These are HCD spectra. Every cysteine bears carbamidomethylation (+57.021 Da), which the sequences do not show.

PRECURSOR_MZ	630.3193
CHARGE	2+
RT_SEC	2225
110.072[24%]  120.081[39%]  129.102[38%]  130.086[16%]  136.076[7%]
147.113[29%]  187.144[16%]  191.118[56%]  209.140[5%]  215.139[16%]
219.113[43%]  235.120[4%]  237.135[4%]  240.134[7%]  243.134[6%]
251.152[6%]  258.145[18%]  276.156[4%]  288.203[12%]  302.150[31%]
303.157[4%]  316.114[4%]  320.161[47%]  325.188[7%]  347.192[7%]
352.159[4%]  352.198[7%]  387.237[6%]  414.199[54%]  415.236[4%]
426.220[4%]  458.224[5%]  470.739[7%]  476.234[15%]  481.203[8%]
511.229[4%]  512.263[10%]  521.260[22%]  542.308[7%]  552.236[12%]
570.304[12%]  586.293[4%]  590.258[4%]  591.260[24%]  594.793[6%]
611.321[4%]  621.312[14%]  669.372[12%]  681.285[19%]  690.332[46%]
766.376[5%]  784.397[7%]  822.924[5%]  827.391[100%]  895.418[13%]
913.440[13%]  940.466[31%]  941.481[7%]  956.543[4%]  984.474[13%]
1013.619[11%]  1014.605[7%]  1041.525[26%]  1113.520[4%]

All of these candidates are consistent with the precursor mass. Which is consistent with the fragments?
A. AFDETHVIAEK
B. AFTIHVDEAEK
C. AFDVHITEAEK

Choice B, AFTIHVDEAEK. How many b and y ions does each candidate match? 10 for A, 21 for B and 12 for C.

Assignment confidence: high, 99%
Identified fragments: {"immonium H": 110.072, "immonium F": 120.081, "y1-H2O": 129.102, "y1-NH3": 130.086, "y1": 147.113, "int. TI-CO": 187.144, "a2": 191.118, "int. HV-CO": 209.140, "int. TI": 215.139, "b2": 219.113, "int. HV": 237.135, "int. IH": 251.152, "y2-H2O": 258.145, "y2": 276.156, "b3-H2O": 302.150, "int. DEA": 316.114, "b3": 320.161, "y3": 347.192, "int. HVD": 352.159, "int. TIH": 352.198, "y7 2+": 414.199, "b4-H2O": 415.236, "y4-H2O": 458.224, "y8 2+": 470.739, "y4": 476.234, "int. HVDE": 481.203, "y9-H2O 2+": 512.263, "y9 2+": 521.260, "a5": 542.308, "b5": 570.304, "y5": 591.260, "y10 2+": 594.793, "precursor-H2O 2+": 621.312, "b6": 669.372, "y6": 690.332, "b7": 784.397, "y7": 827.391, "b8-H2O": 895.418, "b8": 913.440, "y8": 940.466, "b9": 984.474, "y9": 1041.525, "b10": 1113.520}